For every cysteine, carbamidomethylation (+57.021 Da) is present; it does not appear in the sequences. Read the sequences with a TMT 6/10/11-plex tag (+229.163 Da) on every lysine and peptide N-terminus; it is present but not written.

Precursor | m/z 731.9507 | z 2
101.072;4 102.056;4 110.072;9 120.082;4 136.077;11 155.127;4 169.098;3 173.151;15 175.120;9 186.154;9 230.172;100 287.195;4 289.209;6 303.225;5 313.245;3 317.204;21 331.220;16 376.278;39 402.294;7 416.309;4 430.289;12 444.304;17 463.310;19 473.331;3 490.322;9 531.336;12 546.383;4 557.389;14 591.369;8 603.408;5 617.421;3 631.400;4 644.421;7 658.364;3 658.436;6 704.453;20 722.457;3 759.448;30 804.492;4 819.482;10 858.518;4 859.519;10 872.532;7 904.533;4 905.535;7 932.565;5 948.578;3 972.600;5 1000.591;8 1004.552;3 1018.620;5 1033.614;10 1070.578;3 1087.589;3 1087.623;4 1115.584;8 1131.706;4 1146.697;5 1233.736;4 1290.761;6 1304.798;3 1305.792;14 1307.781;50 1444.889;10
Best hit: SITLDLQSK
Probability: 99%
Formula: C59[13C]8H117N13[15N]2O20
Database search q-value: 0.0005
Protein match: CoA transferase (H16_B1449, Q0K187)
Organism: Cupriavidus necator
Precursor neutral mass: 1461.887 Da
Order not shown by the fragments: none
Peak labels:
101.072;4(Q immonium) 102.056;4(?) 110.072;9(?) 120.082;4(?) 136.077;11(?) 155.127;4(?) 169.098;3(?) 173.151;15(?) 175.120;9(?) 186.154;9(?) 230.172;100(tag ion) 287.195;4(?) 289.209;6(a1) 303.225;5(?) 313.245;3(?) 317.204;21(b1) 331.220;16(?) 376.278;39(y1) 402.294;7(a2) 416.309;4(?) 430.289;12(b2) 444.304;17(?) 463.310;19(y2) 473.331;3(?) 490.322;9(?) 531.336;12(b3) 546.383;4(?) 557.389;14(?) 591.369;8(y3) 603.408;5(?) 617.421;3(?) 631.400;4(?) 644.421;7(b4) 658.364;3(?) 658.436;6(?) 704.453;20(y4) 722.457;3(?) 759.448;30(b5) 804.492;4(?) 819.482;10(y5) 858.518;4(?) 859.519;10(?) 872.532;7(b6) 904.533;4(?) 905.535;7(?) 932.565;5(y6) 948.578;3(?) 972.600;5(a7) 1000.591;8(b7) 1004.552;3(?) 1018.620;5(?) 1033.614;10(y7) 1070.578;3(?) 1087.589;3(?) 1087.623;4(b8) 1115.584;8(?) 1131.706;4(?) 1146.697;5(y8) 1233.736;4(?) 1290.761;6(?) 1304.798;3(?) 1305.792;14(?) 1307.781;50(?) 1444.889;10(?)

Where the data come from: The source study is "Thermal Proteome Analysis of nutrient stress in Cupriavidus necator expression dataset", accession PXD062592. The sample was obtained from Cupriavidus necator H16. The sample: strain: H16; material: cells. The digesting enzyme was trypsin. The instrument was Q Exactive. Note that fragments of known charge are reported as if singly charged.